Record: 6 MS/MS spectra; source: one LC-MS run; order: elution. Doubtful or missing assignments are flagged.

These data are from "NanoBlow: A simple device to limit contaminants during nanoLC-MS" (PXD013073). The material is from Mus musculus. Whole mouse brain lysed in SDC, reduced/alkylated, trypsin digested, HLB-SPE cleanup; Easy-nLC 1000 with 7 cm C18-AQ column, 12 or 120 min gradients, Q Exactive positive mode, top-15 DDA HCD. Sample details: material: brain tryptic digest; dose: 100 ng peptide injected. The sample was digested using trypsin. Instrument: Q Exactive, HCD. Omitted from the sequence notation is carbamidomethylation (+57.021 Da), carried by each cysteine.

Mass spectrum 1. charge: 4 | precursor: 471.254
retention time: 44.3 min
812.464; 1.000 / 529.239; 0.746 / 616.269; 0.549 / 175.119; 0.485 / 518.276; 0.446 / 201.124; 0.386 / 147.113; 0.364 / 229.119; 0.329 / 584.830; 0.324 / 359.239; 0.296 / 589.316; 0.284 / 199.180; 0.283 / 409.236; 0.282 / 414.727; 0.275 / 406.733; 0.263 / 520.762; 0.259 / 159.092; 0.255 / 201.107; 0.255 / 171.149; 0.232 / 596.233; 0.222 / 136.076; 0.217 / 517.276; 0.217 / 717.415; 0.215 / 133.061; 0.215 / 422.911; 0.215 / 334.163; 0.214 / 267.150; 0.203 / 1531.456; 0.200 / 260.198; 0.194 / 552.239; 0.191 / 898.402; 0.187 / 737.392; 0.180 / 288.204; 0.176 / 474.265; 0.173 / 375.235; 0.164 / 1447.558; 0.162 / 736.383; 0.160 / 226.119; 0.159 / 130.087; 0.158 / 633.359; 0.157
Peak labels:
m/z 175.119: y1
m/z 288.204: y2
m/z 359.239: y3
m/z 474.265: y4
m/z 812.464: y8
m/z 406.733: y8 2+
m/z 584.830: y11 2+
m/z 633.359: y12 2+
m/z 529.239: b4
m/z 616.269: b5
m/z 226.119: int. PGA
Hits:
#1 REQDSPPMKPGALDAIR selected as M+1 - very strong, 99%

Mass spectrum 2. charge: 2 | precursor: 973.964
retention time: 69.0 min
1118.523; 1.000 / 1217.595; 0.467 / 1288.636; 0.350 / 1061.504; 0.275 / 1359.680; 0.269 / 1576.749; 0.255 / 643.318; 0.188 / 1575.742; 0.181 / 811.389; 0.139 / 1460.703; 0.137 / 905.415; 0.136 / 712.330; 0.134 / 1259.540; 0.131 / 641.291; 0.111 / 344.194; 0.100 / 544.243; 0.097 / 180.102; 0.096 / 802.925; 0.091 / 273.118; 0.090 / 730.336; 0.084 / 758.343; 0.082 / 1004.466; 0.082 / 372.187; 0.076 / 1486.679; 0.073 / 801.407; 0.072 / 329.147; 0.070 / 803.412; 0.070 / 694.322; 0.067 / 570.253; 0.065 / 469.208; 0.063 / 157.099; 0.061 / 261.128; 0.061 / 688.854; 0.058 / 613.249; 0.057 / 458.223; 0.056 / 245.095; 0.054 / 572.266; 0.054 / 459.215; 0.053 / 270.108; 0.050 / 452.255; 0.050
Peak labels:
m/z 544.243: y5
m/z 643.318: y6
m/z 758.343: y7
m/z 905.415: y8
m/z 1004.466: y9
m/z 1061.504: y10
m/z 1118.523: y11
m/z 1217.595: y12
m/z 1288.636: y13
m/z 1359.680: y14
m/z 1460.703: y15
m/z 1575.742: y16
m/z 273.118: b4
m/z 372.187: b5
m/z 730.336: b9
m/z 469.208: b6-H2O
m/z 570.253: b7-H2O
m/z 641.291: b8-H2O
m/z 712.330: b9-H2O
m/z 811.389: b10-H2O
m/z 344.194: a5
m/z 157.099: int. GV
m/z 329.147: int. GGVD
m/z 1576.749: y16 isotope
Hits:
#1 GTGGVDTAAVGGVFDVSNAD[Dehydrated]R - moderate, 70%
#2 GTGGVDTAAVGGVFDVS[Dehydrated]NADR - very weak, 20%

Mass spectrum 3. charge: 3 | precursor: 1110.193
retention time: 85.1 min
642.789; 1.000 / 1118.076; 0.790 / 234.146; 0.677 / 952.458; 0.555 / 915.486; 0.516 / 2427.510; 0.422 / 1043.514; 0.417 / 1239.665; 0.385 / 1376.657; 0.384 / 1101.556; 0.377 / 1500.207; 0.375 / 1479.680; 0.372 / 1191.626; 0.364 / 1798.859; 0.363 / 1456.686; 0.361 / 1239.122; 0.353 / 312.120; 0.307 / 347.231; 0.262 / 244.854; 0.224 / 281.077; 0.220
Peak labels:
m/z 234.146: y2
m/z 347.231: y3
m/z 1118.076: y23 2+
m/z 1239.122: y25 2+
m/z 1376.657: y27 2+
m/z 1456.686: y28 2+
m/z 1500.207: y29 2+
m/z 312.120: b3-H2O
Hits:
#1 EAESCDCLQ[Deamidated]GFQLTHSLGGGTGSGM[Oxidation]GTLLISK - weak, 50%
#2 EAESCDCLQGFQLTHSLGGGTGSGM[Oxidation]GTLLISK selected as M+1 - very weak, 5%

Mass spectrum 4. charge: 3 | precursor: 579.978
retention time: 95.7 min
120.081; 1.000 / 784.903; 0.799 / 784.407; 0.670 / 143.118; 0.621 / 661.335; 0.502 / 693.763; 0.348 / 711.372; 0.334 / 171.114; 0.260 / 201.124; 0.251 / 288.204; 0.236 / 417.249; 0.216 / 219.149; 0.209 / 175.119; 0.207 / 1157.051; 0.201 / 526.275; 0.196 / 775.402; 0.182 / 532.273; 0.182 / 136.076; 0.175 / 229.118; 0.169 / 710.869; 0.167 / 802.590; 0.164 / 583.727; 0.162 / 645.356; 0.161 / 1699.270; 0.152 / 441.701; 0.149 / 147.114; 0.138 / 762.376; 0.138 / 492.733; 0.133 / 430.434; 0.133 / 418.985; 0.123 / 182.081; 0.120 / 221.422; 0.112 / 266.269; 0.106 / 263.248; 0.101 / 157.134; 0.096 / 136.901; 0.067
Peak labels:
m/z 175.119: y1
m/z 288.204: y2
m/z 661.335: y11 2+
m/z 710.869: y12 2+
m/z 784.407: y13 2+
m/z 171.114: b2
m/z 417.249: b4
m/z 532.273: b5
m/z 645.356: b6
m/z 775.402: y13-H2O 2+
m/z 143.118: a2
m/z 201.124: int. TV
m/z 229.118: int. DL
m/z 120.081: Imm-F
m/z 784.903: y13 2+ isotope
Hits:
#1 AVFVDLEPTVIDEIR with a sodium ion in place of a proton (+21.982 Da) (unlocalised) - strong, 90%

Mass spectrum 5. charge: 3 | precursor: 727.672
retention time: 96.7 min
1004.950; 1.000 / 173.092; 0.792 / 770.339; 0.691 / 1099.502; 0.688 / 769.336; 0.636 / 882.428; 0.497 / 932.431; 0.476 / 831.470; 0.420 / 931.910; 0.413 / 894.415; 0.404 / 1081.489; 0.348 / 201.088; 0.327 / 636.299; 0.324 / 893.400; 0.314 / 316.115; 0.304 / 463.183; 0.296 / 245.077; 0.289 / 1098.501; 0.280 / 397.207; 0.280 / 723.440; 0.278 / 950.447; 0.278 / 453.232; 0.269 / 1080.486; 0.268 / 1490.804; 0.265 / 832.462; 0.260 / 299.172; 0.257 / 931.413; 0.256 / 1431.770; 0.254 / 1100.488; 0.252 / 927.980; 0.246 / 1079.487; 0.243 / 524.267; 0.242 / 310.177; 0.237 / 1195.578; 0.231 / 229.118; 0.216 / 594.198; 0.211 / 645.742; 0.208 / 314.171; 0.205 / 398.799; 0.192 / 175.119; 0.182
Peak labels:
m/z 310.177: y2
m/z 397.207: y3
m/z 769.336: y6
m/z 882.428: y7
m/z 1098.501: y9
m/z 931.413: y16 2+
m/z 1004.950: y17 2+
m/z 173.092: b2
m/z 770.339: b7
m/z 1080.486: y9-H2O
m/z 1081.489: y9-NH3
m/z 314.171: int. EAI
m/z 931.910: y16 2+ isotope
Hits:
#1 TAFDEAIAELDTLNEESYK with a sodium ion in place of a proton (+21.982 Da) (unlocalised) - weak, 40%

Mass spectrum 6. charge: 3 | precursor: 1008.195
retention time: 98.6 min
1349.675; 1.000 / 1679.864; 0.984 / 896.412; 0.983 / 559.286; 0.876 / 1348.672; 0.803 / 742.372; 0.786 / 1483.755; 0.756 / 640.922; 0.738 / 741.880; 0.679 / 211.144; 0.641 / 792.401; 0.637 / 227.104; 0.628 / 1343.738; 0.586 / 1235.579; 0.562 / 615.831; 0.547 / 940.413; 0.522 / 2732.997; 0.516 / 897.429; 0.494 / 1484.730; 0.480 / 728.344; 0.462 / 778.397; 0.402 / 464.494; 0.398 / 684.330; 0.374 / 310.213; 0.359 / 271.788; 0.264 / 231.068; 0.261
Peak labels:
m/z 728.344: y8
m/z 1483.755: y15
m/z 742.372: y15 2+
m/z 1679.864: y17
m/z 792.401: b8
m/z 559.286: b11 2+
m/z 615.831: b12 2+
m/z 1343.738: b13
m/z 310.213: int. LPV
Hits:
#1 HIADLAGNPEVILPVPAFNVINGGSHAGN[Deamidated]K - very weak, 30%
#2 HIADLAGNPEVILPVPAFNVIN[Deamidated]GGSHAGNK - very weak, 10%